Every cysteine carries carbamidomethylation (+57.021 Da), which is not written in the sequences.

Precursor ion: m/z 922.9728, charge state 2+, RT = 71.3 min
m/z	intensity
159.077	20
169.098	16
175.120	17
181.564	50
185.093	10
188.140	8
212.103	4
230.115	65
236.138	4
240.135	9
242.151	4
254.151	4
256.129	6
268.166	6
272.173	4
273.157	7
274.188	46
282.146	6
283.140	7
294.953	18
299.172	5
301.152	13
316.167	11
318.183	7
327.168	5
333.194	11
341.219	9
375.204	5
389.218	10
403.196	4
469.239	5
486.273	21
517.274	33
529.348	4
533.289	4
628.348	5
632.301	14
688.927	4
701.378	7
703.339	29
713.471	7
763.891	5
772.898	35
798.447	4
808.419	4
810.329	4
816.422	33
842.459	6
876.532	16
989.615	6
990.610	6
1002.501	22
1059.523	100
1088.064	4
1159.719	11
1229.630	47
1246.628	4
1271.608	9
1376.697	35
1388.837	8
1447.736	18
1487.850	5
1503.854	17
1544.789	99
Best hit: SAAAPAFK[Acetyl]GWLADQDVR
Est. probability: 0.99
Alternative assignments: -
Chemical formula: C83H125N23O25; Backbone bonds with an ion: 15 of 16; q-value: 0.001; From protein: Glutamate--cysteine ligase (GSH1, P32477); Neutral mass: 1843.931 Da; Specificity: one end was not made by the enzyme; Residues whose order the peaks leave open: S1-A2
Peak labels:
159.077	20	b2
169.098	16	int(AP)
175.120	17	y1
181.564	50	n/a
185.093	10	n/a
188.140	8	n/a
212.103	4	b3-H2O
230.115	65	b3
236.138	4	n/a
240.135	9	int(AAP)
242.151	4	n/a
254.151	4	n/a
256.129	6	n/a
268.166	6	n/a
272.173	4	n/a
273.157	7	a4
274.188	46	y2
282.146	6	n/a
283.140	7	b4-H2O
294.953	18	n/a
299.172	5	n/a
301.152	13	b4
316.167	11	int(PAF)
318.183	7	int(FK[Acetyl])
327.168	5	n/a
333.194	11	n/a
341.219	9	n/a
375.204	5	int(FK[Acetyl]G)
389.218	10	y3
403.196	4	n/a
469.239	5	b6
486.273	21	int(PAFK[Acetyl])
517.274	33	y4
529.348	4	n/a
533.289	4	n/a
628.348	5	n/a
632.301	14	y5
688.927	4	n/a
701.378	7	n/a
703.339	29	y6
713.471	7	n/a
763.891	5	y13-H2O++
772.898	35	y13++
798.447	4	n/a
808.419	4	y14++
810.329	4	n/a
816.422	33	y7
842.459	6	n/a
876.532	16	n/a
989.615	6	n/a
990.610	6	n/a
1002.501	22	y8
1059.523	100	y9
1088.064	4	n/a
1159.719	11	n/a
1229.630	47	y10
1246.628	4	n/a
1271.608	9	n/a
1376.697	35	y11
1388.837	8	n/a
1447.736	18	y12
1487.850	5	n/a
1503.854	17	n/a
1544.789	99	y13

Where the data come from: This sample is of Saccharomyces cerevisiae origin. Digestion of the proteins employed trypsin. Acquisition details: instrument Orbitrap Eclipse, fragmentation HCD.